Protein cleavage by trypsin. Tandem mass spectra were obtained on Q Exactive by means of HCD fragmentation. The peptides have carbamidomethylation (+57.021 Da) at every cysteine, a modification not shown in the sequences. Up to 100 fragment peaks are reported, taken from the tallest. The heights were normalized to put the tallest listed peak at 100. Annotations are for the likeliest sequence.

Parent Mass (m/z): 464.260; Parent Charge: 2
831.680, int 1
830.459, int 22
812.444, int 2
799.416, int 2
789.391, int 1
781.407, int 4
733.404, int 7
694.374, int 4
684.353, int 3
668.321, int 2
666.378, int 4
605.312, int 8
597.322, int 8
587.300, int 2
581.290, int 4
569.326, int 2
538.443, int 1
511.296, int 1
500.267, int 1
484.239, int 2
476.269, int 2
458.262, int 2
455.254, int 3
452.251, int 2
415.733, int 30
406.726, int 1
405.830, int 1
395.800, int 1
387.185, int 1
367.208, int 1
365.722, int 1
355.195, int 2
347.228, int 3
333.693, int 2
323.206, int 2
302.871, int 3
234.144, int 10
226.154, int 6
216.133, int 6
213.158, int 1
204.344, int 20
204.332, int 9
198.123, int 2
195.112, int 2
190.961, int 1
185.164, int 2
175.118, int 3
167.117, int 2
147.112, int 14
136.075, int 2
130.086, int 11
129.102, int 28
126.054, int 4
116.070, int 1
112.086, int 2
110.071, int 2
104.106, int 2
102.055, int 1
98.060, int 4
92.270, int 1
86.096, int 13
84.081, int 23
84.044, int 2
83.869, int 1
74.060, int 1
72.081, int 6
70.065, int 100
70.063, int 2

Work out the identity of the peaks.
y1 147.112 | y7 799.416 | b2 216.133 | b4 458.262 | b5 587.300 | b6 684.353 | b7 781.407 | y1-18 129.102 | y1-17 130.086 | y2-18 226.154 | y3-18 323.206 | y4-18 452.251 | y5-18 581.290 | y6-18 694.374 | b2-18 198.123 | prec-18^2+ 455.254 | PP-28 internal 167.117 | PP internal 195.112 | imm(P) 70.065 | imm(E-18) 84.044 | imm(K-17) 84.081 | imm(L/I) 86.096 | imm(E) 102.055

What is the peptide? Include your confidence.
KSLEEPPK
Estimated confidence: 99%

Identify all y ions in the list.
y1 and y7.

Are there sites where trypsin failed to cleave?
Cleavage was missed after K1, for a total of 1.